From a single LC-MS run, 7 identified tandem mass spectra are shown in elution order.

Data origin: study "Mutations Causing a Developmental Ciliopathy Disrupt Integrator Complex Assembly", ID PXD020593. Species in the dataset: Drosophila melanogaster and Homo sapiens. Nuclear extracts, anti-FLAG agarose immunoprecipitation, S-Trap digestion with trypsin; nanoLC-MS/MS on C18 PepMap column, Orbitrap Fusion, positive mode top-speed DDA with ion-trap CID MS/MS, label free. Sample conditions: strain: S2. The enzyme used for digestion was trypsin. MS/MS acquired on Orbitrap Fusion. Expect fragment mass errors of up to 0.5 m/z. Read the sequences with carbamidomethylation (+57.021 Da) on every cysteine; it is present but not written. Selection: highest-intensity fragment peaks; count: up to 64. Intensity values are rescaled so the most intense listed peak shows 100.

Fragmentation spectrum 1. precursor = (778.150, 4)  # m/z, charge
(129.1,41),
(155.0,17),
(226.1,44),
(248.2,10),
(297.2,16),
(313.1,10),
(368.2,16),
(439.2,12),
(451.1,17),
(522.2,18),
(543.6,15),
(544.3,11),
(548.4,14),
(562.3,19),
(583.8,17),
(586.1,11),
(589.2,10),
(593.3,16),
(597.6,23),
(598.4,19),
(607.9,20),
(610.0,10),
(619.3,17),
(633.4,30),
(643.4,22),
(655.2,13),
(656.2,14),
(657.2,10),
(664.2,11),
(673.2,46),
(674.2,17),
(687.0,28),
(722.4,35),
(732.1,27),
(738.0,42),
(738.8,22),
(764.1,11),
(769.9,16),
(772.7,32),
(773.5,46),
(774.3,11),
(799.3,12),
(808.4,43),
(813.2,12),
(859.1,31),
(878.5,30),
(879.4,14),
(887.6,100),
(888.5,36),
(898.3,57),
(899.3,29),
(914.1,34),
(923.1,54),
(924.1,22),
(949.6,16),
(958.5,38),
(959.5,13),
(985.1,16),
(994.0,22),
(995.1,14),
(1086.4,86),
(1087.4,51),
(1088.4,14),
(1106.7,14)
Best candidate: SKENDVPGAPGAAAAGTATASAKPGPAAATTTATK
Chance of being right: 99%
Alternative assignments: none close
Elemental formula: C130H217N39O49; Share of listed intensity explained: 58%; Cleavages seen: 14 of 34; Residues whose order the peaks leave open: S1-V6, P7-A9, P10-A12, A20-S21, P24-A33, T34-K35
Identified fragments:
(129.1,41) y1-H2O,
(155.0,17) ?,
(226.1,44) ?,
(248.2,10) y2,
(297.2,16) ?,
(313.1,10) ?,
(368.2,16) ?,
(439.2,12) ?,
(451.1,17) ?,
(522.2,18) ?,
(543.6,15) ?,
(544.3,11) ?,
(548.4,14) ?,
(562.3,19) b12(2+),
(583.8,17) ?,
(586.1,11) ?,
(589.2,10) ?,
(593.3,16) ?,
(597.6,23) ?,
(598.4,19) ?,
(607.9,20) y13(2+),
(610.0,10) ?,
(619.3,17) ?,
(633.4,30) b14(2+) or y22-H2O(3+),
(643.4,22) y14(2+),
(655.2,13) b6-H2O,
(656.2,14) b6-NH3,
(657.2,10) ?,
(664.2,11) ?,
(673.2,46) b6,
(674.2,17) b6 isotope,
(687.0,28) y15(2+) or y24(3+),
(722.4,35) y16(2+),
(732.1,27) ?,
(738.0,42) y26(3+),
(738.8,22) ?,
(764.1,11) y8 or y17-H2O(2+),
(769.9,16) ?,
(772.7,32) y17(2+),
(773.5,46) ?,
(774.3,11) ?,
(799.3,12) a8 or y18-H2O(2+),
(808.4,43) y18(2+),
(813.2,12) y29(3+),
(859.1,31) y19(2+),
(878.5,30) ?,
(879.4,14) ?,
(887.6,100) y20(2+),
(888.5,36) ?,
(898.3,57) b9,
(899.3,29) b9 isotope,
(914.1,34) ?,
(923.1,54) y21(2+),
(924.1,22) ?,
(949.6,16) ?,
(958.5,38) y22(2+),
(959.5,13) ?,
(985.1,16) ?,
(994.0,22) y23(2+),
(995.1,14) ?,
(1086.4,86) y12,
(1087.4,51) y12 isotope,
(1088.4,14) ?,
(1106.7,14) y26(2+)

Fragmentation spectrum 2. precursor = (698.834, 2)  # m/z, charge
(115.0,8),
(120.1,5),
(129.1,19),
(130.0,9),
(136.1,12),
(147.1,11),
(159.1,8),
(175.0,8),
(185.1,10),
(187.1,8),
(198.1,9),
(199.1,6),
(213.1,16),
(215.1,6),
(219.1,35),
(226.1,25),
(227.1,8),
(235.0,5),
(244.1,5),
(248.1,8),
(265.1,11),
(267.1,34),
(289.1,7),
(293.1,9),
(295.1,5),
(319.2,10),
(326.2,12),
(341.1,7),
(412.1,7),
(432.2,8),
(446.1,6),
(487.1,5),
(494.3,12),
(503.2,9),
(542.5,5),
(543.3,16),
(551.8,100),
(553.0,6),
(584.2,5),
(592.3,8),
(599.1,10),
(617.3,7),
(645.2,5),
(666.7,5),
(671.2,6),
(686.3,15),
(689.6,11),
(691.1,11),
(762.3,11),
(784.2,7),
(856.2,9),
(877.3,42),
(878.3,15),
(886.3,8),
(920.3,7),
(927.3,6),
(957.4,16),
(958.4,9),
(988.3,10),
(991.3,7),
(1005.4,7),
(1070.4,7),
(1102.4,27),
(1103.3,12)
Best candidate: EYLASM(ox)SPPVMR
Chance of being right: 90%
Alternative assignments: none close
Elemental formula: C60H97N15O19S2; Share of listed intensity explained: 19%; Cleavages seen: 6 of 11; Residues whose order the peaks leave open: E1-Y2, S5-M6, P8-M11
Identified fragments:
(115.0,8) ?,
(120.1,5) ?,
(129.1,19) ?,
(130.0,9) ?,
(136.1,12) imm(Y),
(147.1,11) ?,
(159.1,8) ?,
(175.0,8) y1,
(185.1,10) ?,
(187.1,8) ?,
(198.1,9) ?,
(199.1,6) ?,
(213.1,16) ?,
(215.1,6) ?,
(219.1,35) ?,
(226.1,25) ?,
(227.1,8) ?,
(235.0,5) ?,
(244.1,5) ?,
(248.1,8) ?,
(265.1,11) a2,
(267.1,34) ?,
(289.1,7) y2-NH3,
(293.1,9) b2,
(295.1,5) ?,
(319.2,10) ?,
(326.2,12) ?,
(341.1,7) ?,
(412.1,7) ?,
(432.2,8) ?,
(446.1,6) ?,
(487.1,5) ?,
(494.3,12) ?,
(503.2,9) ?,
(542.5,5) ?,
(543.3,16) ?,
(551.8,100) ?,
(553.0,6) ?,
(584.2,5) ?,
(592.3,8) ?,
(599.1,10) y5,
(617.3,7) ?,
(645.2,5) ?,
(666.7,5) ?,
(671.2,6) ?,
(686.3,15) y6,
(689.6,11) ?,
(691.1,11) ?,
(762.3,11) ?,
(784.2,7) ?,
(856.2,9) ?,
(877.3,42) b8-H2O,
(878.3,15) b8-H2O isotope,
(886.3,8) ?,
(920.3,7) y8,
(927.3,6) ?,
(957.4,16) ?,
(958.4,9) ?,
(988.3,10) ?,
(991.3,7) y9,
(1005.4,7) ?,
(1070.4,7) ?,
(1102.4,27) ?,
(1103.3,12) ?

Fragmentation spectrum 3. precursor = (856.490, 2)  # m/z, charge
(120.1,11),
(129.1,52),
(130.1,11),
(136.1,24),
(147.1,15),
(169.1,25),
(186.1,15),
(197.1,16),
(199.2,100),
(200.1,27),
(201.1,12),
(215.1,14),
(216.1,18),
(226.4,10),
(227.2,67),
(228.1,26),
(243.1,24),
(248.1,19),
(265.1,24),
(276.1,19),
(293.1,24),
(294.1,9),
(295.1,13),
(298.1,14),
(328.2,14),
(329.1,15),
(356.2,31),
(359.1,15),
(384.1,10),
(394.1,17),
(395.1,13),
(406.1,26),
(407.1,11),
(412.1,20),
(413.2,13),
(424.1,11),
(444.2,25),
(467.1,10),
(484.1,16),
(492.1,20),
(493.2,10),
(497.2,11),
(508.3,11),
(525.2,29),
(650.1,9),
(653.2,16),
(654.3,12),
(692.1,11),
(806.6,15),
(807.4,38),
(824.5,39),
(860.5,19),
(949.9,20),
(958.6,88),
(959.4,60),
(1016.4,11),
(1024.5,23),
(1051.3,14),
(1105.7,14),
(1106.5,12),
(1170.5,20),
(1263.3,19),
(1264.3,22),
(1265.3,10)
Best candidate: NLGKPFPLNTDVGVLK
Chance of being right: 90%
Alternative assignments: none close
Elemental formula: C79H130N20O22; Share of listed intensity explained: 15%; Cleavages seen: 3 of 15; Residues whose order the peaks leave open: N1-P7, L8-G13, V14-L15
Identified fragments:
(120.1,11) imm(F),
(129.1,52) y1-H2O,
(130.1,11) ?,
(136.1,24) ?,
(147.1,15) y1,
(169.1,25) ?,
(186.1,15) ?,
(197.1,16) ?,
(199.2,100) ?,
(200.1,27) ?,
(201.1,12) ?,
(215.1,14) ?,
(216.1,18) ?,
(226.4,10) ?,
(227.2,67) ?,
(228.1,26) ?,
(243.1,24) y2-NH3,
(248.1,19) ?,
(265.1,24) ?,
(276.1,19) ?,
(293.1,24) ?,
(294.1,9) ?,
(295.1,13) ?,
(298.1,14) ?,
(328.2,14) ?,
(329.1,15) ?,
(356.2,31) ?,
(359.1,15) y3,
(384.1,10) ?,
(394.1,17) ?,
(395.1,13) ?,
(406.1,26) ?,
(407.1,11) ?,
(412.1,20) ?,
(413.2,13) ?,
(424.1,11) ?,
(444.2,25) ?,
(467.1,10) ?,
(484.1,16) ?,
(492.1,20) ?,
(493.2,10) ?,
(497.2,11) ?,
(508.3,11) ?,
(525.2,29) ?,
(650.1,9) ?,
(653.2,16) ?,
(654.3,12) ?,
(692.1,11) ?,
(806.6,15) ?,
(807.4,38) ?,
(824.5,39) ?,
(860.5,19) ?,
(949.9,20) ?,
(958.6,88) y9,
(959.4,60) ?,
(1016.4,11) ?,
(1024.5,23) ?,
(1051.3,14) ?,
(1105.7,14) ?,
(1106.5,12) ?,
(1170.5,20) ?,
(1263.3,19) ?,
(1264.3,22) ?,
(1265.3,10) ?

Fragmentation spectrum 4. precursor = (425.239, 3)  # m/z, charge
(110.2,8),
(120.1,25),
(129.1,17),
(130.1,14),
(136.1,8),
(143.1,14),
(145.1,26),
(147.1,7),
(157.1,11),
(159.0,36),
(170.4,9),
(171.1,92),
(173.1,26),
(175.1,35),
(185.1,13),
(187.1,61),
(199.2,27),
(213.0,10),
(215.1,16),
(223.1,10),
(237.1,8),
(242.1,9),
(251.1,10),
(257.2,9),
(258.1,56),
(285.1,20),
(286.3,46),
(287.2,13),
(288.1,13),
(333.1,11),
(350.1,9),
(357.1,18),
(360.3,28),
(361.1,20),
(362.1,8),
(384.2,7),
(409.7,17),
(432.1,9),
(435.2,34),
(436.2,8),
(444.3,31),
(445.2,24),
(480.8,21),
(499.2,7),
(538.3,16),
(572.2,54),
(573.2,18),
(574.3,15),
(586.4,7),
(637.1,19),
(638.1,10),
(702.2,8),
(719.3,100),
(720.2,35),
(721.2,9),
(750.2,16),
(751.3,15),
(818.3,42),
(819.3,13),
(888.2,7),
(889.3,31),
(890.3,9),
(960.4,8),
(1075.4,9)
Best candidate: VVDAAVFHFLR
Chance of being right: 99%
Alternative assignments: none close
Elemental formula: C61H92N16O14; Share of listed intensity explained: 50%; Cleavages seen: 9 of 10; Residues whose order the peaks leave open: none
Identified fragments:
(110.2,8) ?,
(120.1,25) imm(F),
(129.1,17) ?,
(130.1,14) ?,
(136.1,8) ?,
(143.1,14) ?,
(145.1,26) ?,
(147.1,7) ?,
(157.1,11) y1-H2O,
(159.0,36) ?,
(170.4,9) ?,
(171.1,92) a2,
(173.1,26) ?,
(175.1,35) y1,
(185.1,13) ?,
(187.1,61) ?,
(199.2,27) b2,
(213.0,10) ?,
(215.1,16) ?,
(223.1,10) ?,
(237.1,8) ?,
(242.1,9) ?,
(251.1,10) ?,
(257.2,9) ?,
(258.1,56) ?,
(285.1,20) ?,
(286.3,46) ?,
(287.2,13) ?,
(288.1,13) y2,
(333.1,11) ?,
(350.1,9) ?,
(357.1,18) a4,
(360.3,28) y5(2+),
(361.1,20) ?,
(362.1,8) ?,
(384.2,7) ?,
(409.7,17) y6(2+),
(432.1,9) ?,
(435.2,34) y3,
(436.2,8) y3 isotope,
(444.3,31) ?,
(445.2,24) ?,
(480.8,21) y8(2+),
(499.2,7) ?,
(538.3,16) y9(2+),
(572.2,54) y4,
(573.2,18) y4 isotope,
(574.3,15) ?,
(586.4,7) ?,
(637.1,19) ?,
(638.1,10) ?,
(702.2,8) b7,
(719.3,100) y5,
(720.2,35) y5 isotope,
(721.2,9) ?,
(750.2,16) ?,
(751.3,15) ?,
(818.3,42) y6,
(819.3,13) y6 isotope,
(888.2,7) ?,
(889.3,31) y7,
(890.3,9) y7 isotope,
(960.4,8) y8,
(1075.4,9) y9

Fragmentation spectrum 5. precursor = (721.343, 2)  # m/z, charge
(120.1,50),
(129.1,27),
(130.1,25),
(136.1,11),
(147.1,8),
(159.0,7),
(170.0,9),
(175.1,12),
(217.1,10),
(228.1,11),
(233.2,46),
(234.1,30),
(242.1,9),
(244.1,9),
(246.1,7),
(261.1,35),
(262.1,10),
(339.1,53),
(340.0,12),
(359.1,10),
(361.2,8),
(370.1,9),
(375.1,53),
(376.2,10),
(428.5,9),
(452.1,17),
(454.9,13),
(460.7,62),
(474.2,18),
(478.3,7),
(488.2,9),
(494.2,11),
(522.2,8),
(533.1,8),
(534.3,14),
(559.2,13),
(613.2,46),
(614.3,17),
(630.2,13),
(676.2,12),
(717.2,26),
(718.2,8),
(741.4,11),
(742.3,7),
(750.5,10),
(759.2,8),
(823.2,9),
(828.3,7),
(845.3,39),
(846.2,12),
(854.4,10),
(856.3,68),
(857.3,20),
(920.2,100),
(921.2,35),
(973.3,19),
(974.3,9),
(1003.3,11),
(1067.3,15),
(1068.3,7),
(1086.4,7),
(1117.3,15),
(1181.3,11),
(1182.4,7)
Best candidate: FLNFPM(ox)SDLGER
Chance of being right: 99%
Alternative assignments: none close
Elemental formula: C64H96N16O20S; Share of listed intensity explained: 42%; Cleavages seen: 8 of 11; Residues whose order the peaks leave open: F1-L2, S7-D8, G10-E11
Identified fragments:
(120.1,50) ?,
(129.1,27) ?,
(130.1,25) ?,
(136.1,11) ?,
(147.1,8) ?,
(159.0,7) ?,
(170.0,9) ?,
(175.1,12) y1,
(217.1,10) ?,
(228.1,11) ?,
(233.2,46) a2,
(234.1,30) ?,
(242.1,9) ?,
(244.1,9) b2-NH3,
(246.1,7) ?,
(261.1,35) b2,
(262.1,10) ?,
(339.1,53) y6(2+),
(340.0,12) ?,
(359.1,10) ?,
(361.2,8) y3,
(370.1,9) ?,
(375.1,53) b3,
(376.2,10) b3 isotope,
(428.5,9) ?,
(452.1,17) ?,
(454.9,13) ?,
(460.7,62) y8(2+),
(474.2,18) y4,
(478.3,7) ?,
(488.2,9) ?,
(494.2,11) a4,
(522.2,8) b4,
(533.1,8) ?,
(534.3,14) y9(2+),
(559.2,13) ?,
(613.2,46) ?,
(614.3,17) ?,
(630.2,13) ?,
(676.2,12) y6,
(717.2,26) ?,
(718.2,8) ?,
(741.4,11) ?,
(742.3,7) ?,
(750.5,10) ?,
(759.2,8) ?,
(823.2,9) y7,
(828.3,7) ?,
(845.3,39) ?,
(846.2,12) ?,
(854.4,10) ?,
(856.3,68) ?,
(857.3,20) ?,
(920.2,100) y8,
(921.2,35) y8 isotope,
(973.3,19) ?,
(974.3,9) ?,
(1003.3,11) ?,
(1067.3,15) y9,
(1068.3,7) y9 isotope,
(1086.4,7) ?,
(1117.3,15) ?,
(1181.3,11) ?,
(1182.4,7) ?

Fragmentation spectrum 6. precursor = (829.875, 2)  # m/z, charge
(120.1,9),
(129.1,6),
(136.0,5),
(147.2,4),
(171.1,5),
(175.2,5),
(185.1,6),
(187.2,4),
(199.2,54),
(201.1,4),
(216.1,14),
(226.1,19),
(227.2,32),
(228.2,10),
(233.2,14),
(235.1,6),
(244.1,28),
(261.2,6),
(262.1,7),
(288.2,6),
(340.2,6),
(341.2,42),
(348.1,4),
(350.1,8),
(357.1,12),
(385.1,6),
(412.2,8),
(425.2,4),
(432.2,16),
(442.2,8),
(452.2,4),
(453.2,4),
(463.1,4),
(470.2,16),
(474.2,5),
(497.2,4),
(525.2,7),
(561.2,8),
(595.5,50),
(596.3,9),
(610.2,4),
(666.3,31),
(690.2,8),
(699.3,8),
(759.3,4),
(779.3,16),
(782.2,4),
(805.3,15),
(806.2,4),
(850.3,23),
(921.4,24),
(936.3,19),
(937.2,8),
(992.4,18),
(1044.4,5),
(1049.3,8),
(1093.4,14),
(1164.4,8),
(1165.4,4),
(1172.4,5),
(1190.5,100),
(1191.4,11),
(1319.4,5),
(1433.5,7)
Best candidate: LFSM(ox)DLMDESGEIR
Chance of being right: 90%
Alternative assignments: none close
Elemental formula: C69H111N17O26S2; Share of listed intensity explained: 21%; Cleavages seen: 11 of 13; Residues whose order the peaks leave open: L1-F2, G11-E12
Identified fragments:
(120.1,9) imm(F),
(129.1,6) ?,
(136.0,5) ?,
(147.2,4) ?,
(171.1,5) ?,
(175.2,5) y1,
(185.1,6) ?,
(187.2,4) ?,
(199.2,54) ?,
(201.1,4) ?,
(216.1,14) ?,
(226.1,19) ?,
(227.2,32) ?,
(228.2,10) ?,
(233.2,14) a2,
(235.1,6) ?,
(244.1,28) b2-NH3,
(261.2,6) b2,
(262.1,7) ?,
(288.2,6) y2,
(340.2,6) ?,
(341.2,42) ?,
(348.1,4) b3,
(350.1,8) ?,
(357.1,12) ?,
(385.1,6) ?,
(412.2,8) ?,
(425.2,4) ?,
(432.2,16) ?,
(442.2,8) ?,
(452.2,4) ?,
(453.2,4) ?,
(463.1,4) ?,
(470.2,16) ?,
(474.2,5) y4,
(497.2,4) ?,
(525.2,7) y9(2+),
(561.2,8) y5,
(595.5,50) ?,
(596.3,9) ?,
(610.2,4) b5,
(666.3,31) ?,
(690.2,8) y6,
(699.3,8) ?,
(759.3,4) ?,
(779.3,16) ?,
(782.2,4) ?,
(805.3,15) y7,
(806.2,4) y7 isotope,
(850.3,23) ?,
(921.4,24) ?,
(936.3,19) y8,
(937.2,8) y8 isotope,
(992.4,18) ?,
(1044.4,5) ?,
(1049.3,8) y9,
(1093.4,14) ?,
(1164.4,8) y10,
(1165.4,4) y10 isotope,
(1172.4,5) ?,
(1190.5,100) ?,
(1191.4,11) ?,
(1319.4,5) ?,
(1433.5,7) ?

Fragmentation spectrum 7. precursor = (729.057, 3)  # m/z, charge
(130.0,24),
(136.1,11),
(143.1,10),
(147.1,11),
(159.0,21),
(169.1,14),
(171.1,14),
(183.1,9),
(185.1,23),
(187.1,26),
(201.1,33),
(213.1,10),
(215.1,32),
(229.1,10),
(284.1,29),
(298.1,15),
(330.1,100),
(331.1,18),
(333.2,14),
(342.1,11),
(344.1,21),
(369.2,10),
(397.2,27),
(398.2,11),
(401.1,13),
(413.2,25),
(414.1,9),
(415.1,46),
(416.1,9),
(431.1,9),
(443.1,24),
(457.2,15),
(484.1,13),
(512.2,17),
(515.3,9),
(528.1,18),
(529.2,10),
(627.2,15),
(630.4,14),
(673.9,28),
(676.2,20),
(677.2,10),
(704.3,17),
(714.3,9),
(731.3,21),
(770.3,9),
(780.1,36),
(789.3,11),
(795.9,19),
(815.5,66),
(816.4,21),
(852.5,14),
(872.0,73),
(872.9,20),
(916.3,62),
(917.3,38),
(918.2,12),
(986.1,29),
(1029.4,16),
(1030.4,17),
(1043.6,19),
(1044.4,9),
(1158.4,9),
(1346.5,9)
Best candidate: VDDIIAVISTELPDKGWWK
Chance of being right: 99%
Alternative assignments: none close
Elemental formula: C102H157N23O30; Share of listed intensity explained: 51%; Cleavages seen: 14 of 18; Residues whose order the peaks leave open: V7-I8, P13-D14, K15-W17
Identified fragments:
(130.0,24) y1-NH3,
(136.1,11) ?,
(143.1,10) ?,
(147.1,11) y1,
(159.0,21) imm(W),
(169.1,14) ?,
(171.1,14) ?,
(183.1,9) ?,
(185.1,23) ?,
(187.1,26) a2,
(201.1,33) ?,
(213.1,10) ?,
(215.1,32) b2,
(229.1,10) ?,
(284.1,29) ?,
(298.1,15) ?,
(330.1,100) b3,
(331.1,18) ?,
(333.2,14) y2,
(342.1,11) ?,
(344.1,21) ?,
(369.2,10) ?,
(397.2,27) ?,
(398.2,11) ?,
(401.1,13) ?,
(413.2,25) ?,
(414.1,9) ?,
(415.1,46) ?,
(416.1,9) ?,
(431.1,9) ?,
(443.1,24) b4,
(457.2,15) ?,
(484.1,13) ?,
(512.2,17) ?,
(515.3,9) y8(2+),
(528.1,18) ?,
(529.2,10) ?,
(627.2,15) b6,
(630.4,14) y10(2+),
(673.9,28) y11(2+),
(676.2,20) ?,
(677.2,10) ?,
(704.3,17) y5,
(714.3,9) ?,
(731.3,21) ?,
(770.3,9) ?,
(780.1,36) y13(2+),
(789.3,11) ?,
(795.9,19) ?,
(815.5,66) y14(2+),
(816.4,21) ?,
(852.5,14) ?,
(872.0,73) y15(2+),
(872.9,20) ?,
(916.3,62) y7,
(917.3,38) y7 isotope,
(918.2,12) ?,
(986.1,29) y17(2+),
(1029.4,16) y8,
(1030.4,17) ?,
(1043.6,19) y18(2+),
(1044.4,9) ?,
(1158.4,9) y9,
(1346.5,9) y11